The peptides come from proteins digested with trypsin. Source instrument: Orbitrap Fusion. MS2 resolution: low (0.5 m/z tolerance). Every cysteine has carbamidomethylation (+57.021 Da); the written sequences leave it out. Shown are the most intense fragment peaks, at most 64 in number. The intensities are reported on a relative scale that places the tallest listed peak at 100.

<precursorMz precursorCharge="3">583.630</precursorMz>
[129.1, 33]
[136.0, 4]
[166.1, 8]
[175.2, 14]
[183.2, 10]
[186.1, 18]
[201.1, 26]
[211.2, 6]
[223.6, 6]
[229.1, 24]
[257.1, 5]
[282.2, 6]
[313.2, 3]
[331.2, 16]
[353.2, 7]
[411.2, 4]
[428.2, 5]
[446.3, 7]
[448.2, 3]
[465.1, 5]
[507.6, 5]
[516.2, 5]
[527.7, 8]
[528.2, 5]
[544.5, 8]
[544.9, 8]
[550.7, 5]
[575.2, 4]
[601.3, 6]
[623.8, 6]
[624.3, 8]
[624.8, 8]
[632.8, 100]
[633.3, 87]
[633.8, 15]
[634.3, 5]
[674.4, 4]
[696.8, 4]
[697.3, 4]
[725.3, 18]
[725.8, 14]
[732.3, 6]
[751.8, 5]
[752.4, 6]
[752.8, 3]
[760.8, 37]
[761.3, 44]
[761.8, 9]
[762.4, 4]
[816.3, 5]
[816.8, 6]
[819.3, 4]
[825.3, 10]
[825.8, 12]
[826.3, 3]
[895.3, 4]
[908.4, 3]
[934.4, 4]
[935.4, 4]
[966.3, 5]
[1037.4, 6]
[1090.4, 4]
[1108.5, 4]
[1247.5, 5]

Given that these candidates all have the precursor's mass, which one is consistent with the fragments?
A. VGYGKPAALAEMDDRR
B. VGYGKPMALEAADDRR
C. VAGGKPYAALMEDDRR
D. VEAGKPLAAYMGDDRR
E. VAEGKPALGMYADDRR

The answer is D. In terms of matched b and y ions, the counts are 8 for A, 7 for B, 10 for C, 12 for D and 9 for E.

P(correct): 99%
Fragment ions: imm Y 136.0 | y2 2+ 166.1 | y1 175.2 | a2 201.1 | b2-H2O 211.2 | y3 2+ 223.6 | b2 229.1 | b3-H2O 282.2 | y2 331.2 | y3-H2O 428.2 | y3 446.3 | y9 2+ 527.7 | y15-H2O 3+ 544.9 | y5-NH3 601.3 | y11 2+ 632.8 | y12 2+ 696.8 | y13 2+ 725.3 | y6-NH3 732.3 | y14 2+ 761.3 | y15 2+ 825.8 | y7-NH3 895.3